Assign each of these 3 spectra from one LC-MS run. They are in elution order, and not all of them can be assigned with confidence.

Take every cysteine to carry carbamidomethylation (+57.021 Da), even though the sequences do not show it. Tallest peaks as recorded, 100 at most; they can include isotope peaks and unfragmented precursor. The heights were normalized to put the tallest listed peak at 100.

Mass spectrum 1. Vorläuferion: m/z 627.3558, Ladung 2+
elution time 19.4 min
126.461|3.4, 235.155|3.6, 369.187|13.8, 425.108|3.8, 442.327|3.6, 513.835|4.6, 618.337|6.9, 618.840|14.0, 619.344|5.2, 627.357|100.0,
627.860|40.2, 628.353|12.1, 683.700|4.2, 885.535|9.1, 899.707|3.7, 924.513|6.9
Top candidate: RPDQLKNNLR, possible
Labelled peaks:
| m/z | ion |
|---|---|
| 885.535 | y7 |
| 369.187 | b3 |
| 618.840 | precursor-NH3(2+) |
| 627.357 | precursor(2+) |
| 619.344 | precursor-NH3(2+)+i |
| 627.860 | precursor(2+)+i |

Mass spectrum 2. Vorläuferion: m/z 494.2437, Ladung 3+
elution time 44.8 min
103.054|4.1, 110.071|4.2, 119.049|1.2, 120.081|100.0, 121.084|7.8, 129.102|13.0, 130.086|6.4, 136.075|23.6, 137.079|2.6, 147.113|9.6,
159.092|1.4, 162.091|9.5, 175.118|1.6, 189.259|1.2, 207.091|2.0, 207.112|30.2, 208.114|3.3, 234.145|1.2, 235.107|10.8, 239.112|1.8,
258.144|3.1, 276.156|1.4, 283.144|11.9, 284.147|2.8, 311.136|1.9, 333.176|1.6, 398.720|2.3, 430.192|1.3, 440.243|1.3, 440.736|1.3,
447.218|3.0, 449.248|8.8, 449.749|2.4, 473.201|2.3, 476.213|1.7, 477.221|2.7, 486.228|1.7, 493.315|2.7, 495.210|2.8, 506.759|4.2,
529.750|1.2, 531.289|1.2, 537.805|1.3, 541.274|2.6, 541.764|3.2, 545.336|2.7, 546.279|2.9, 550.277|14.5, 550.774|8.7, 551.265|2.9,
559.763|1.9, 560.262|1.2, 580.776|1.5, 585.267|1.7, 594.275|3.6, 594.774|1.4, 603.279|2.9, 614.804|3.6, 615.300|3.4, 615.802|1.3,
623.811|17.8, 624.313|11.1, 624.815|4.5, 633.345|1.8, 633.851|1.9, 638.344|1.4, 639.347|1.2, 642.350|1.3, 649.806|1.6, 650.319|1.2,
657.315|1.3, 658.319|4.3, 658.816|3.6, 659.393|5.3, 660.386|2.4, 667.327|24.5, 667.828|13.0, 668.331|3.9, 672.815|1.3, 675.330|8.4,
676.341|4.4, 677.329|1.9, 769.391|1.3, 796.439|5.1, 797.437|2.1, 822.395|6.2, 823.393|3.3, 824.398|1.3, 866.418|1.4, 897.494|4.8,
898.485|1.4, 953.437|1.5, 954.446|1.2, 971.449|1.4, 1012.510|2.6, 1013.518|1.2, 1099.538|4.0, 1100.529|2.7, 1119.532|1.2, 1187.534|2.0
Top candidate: FSFSDTHNRLEK, confident
Mass error: -0.9 ppm
Order taken from the database: R9-L10
Labelled peaks:
| m/z | ion |
|---|---|
| 147.113 | y1 |
| 276.156 | y2 |
| 545.336 | y4 |
| 659.393 | y5 |
| 796.439 | y6 |
| 398.720 | y6(2+) |
| 897.494 | y7 |
| 449.248 | y7(2+) |
| 1012.510 | y8 |
| 506.759 | y8(2+) |
| 1099.538 | y9 |
| 550.277 | y9(2+) |
| 623.811 | y10(2+) |
| 667.327 | y11(2+) |
| 235.107 | b2 |
| 603.279 | b10(2+) |
| 129.102 | y1-H2O |
| 130.086 | y1-NH3 |
| 258.144 | y2-H2O |
| 642.350 | y5-NH3 |
| 440.243 | y7-H2O(2+) |
| 440.736 | y7-NH3(2+) |
| 541.274 | y9-H2O(2+) |
| 541.764 | y9-NH3(2+) |
| 614.804 | y10-H2O(2+) |
| 658.319 | y11-H2O(2+) |
| 1187.534 | b10-H2O |
| 594.275 | b10-H2O(2+) |
| 207.112 | a2 |
| 239.112 | internal TH |
| 110.071 | H immonium |
| 120.081 | F immonium |
| 121.084 | F immonium+i |
| 208.114 | a2+i |
| 449.749 | y7(2+)+i |
| 550.774 | y9(2+)+i |
| 594.774 | b10-H2O(2+)+i |
| 615.300 | y10-H2O(2+)+i |
| 615.802 | y10-H2O(2+)+2i |
| 624.313 | y10(2+)+i |
| 624.815 | y10(2+)+2i |
| 658.816 | y11-H2O(2+)+i |
| 667.828 | y11(2+)+i |
| 668.331 | y11(2+)+2i |
| 797.437 | y6+i |
| 1013.518 | y8+i |

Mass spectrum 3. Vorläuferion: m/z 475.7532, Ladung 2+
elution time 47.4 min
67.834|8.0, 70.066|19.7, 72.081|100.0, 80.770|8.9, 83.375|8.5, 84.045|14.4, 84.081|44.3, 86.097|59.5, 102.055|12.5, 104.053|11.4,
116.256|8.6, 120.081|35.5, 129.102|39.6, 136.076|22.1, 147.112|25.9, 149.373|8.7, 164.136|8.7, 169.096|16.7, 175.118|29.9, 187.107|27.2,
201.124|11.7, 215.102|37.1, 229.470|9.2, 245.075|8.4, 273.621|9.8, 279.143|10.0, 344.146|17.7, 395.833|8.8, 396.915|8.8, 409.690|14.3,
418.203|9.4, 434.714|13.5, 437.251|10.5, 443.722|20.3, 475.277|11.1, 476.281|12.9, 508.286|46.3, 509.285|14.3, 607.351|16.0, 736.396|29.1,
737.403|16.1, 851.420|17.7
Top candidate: VDEVAYVR, confident
Mass error: +5.2 ppm
Order taken from the database: Y6-V7
Labelled peaks:
| m/z | ion |
|---|---|
| 175.118 | y1 |
| 437.251 | y3 |
| 508.286 | y4 |
| 607.351 | y5 |
| 736.396 | y6 |
| 851.420 | y7 |
| 215.102 | b2 |
| 344.146 | b3 |
| 187.107 | a2 |
| 245.075 | internal DE |
| 72.081 | V immonium |
| 84.045 | E-H2O immonium |
| 102.055 | E immonium |
| 136.076 | Y immonium |
| 509.285 | y4+i |
| 737.403 | y6+i |

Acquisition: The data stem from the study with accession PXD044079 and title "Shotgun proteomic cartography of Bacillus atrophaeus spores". The sample was sourced from Bacillus atrophaeus ATCC 9372. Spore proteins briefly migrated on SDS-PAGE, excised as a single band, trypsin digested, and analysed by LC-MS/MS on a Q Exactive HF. Conditions of this sample: strain: ATCC 9372; material: spores; extract: SDS-PAGE single band, trypsin digest. Digest: trypsin. These spectra were measured on Q Exactive HF.